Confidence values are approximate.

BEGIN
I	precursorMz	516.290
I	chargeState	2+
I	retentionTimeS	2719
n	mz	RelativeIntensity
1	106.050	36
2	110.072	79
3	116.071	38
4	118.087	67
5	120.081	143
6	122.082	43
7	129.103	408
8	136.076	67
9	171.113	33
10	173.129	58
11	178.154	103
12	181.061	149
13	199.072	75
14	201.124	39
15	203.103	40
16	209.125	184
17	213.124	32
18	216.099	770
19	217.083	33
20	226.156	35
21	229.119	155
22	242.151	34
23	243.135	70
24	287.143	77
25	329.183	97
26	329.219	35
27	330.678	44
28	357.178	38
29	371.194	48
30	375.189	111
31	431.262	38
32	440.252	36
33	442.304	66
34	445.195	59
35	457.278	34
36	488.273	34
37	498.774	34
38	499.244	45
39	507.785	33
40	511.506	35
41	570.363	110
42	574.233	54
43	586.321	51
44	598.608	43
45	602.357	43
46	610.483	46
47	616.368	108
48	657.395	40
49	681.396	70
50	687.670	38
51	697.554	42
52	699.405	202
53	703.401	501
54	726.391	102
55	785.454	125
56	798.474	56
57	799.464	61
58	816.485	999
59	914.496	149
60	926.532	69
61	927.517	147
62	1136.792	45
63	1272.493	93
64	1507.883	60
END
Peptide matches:
1. SQLSKLQEV, probability 0.99
Modifications: none | Molecular formula: C44H78N12O16 | Calculated mass: 1030.5659 Da | Bonds covered: 7 of 8 | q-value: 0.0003 | Species: Homo sapiens | Observed mass: 1030.565 Da
Peak assignments: 118.087 is y1, 173.129 is int. LS-CO, 199.072 is b2-NH3, 201.124 is int. LS, 216.099 is b2, 229.119 is y2-H2O, 242.151 is int. QL, 329.183 is b3, 329.219 is int. LSK, 357.178 is y3-H2O, 371.194 is int. LQE, 375.189 is y3, 442.304 is int. LSKL, 457.278 is int. QLSK, 488.273 is y4, 616.368 is y5, 657.395 is b6, 703.401 is y6, 785.454 is b7, 798.474 is y7-H2O, 799.464 is y7-NH3, 816.485 is y7, 914.496 is b8, 926.532 is y8-H2O, 927.517 is y8-NH3

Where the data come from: Taxonomy: Homo sapiens. Recorded for this sample: strain: HCT116; material: colon cancer cells. No protease step here; the peptides were measured undigested. Note that the instrument was Orbitrap Fusion Lumos.